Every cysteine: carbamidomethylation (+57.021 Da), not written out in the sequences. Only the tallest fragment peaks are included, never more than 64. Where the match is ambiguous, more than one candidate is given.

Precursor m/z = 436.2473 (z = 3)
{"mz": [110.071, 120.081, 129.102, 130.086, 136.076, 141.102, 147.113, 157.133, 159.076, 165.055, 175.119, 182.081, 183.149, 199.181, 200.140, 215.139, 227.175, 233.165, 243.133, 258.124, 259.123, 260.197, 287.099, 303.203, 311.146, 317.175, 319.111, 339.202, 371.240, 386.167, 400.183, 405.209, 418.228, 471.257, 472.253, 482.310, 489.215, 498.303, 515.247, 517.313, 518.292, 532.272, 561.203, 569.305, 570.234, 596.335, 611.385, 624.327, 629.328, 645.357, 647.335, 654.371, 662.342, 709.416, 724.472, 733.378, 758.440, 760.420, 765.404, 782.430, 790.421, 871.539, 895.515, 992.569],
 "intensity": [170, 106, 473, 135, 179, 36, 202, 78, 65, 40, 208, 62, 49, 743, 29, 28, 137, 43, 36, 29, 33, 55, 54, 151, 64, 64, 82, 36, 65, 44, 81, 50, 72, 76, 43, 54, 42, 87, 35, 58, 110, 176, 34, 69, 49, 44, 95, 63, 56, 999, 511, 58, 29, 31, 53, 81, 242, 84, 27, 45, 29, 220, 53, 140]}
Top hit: DAKPLQHWALK (prob. 90%)
PTMs: none
Calculated monoisotopic mass: 1305.7194 Da
Bond coverage: 7 of 10
Precursor neutral mass: 1305.720 Da
Residues whose order the peaks leave open: D1-K3, W8-A9
Ions assigned:
129.102	y1-H2O
147.113	y1
110.071	immonium H
992.569	y8
130.086	y1-NH3
159.076	a2
517.313	y4
654.371	y5
260.197	y2
895.515	y7
782.430	y6
790.421	b7
765.404	y6-NH3

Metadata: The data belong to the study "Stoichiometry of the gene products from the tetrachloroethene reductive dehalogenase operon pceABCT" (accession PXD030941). The proteins had been digested by trypsin. Data were collected on Orbitrap Exploris 480.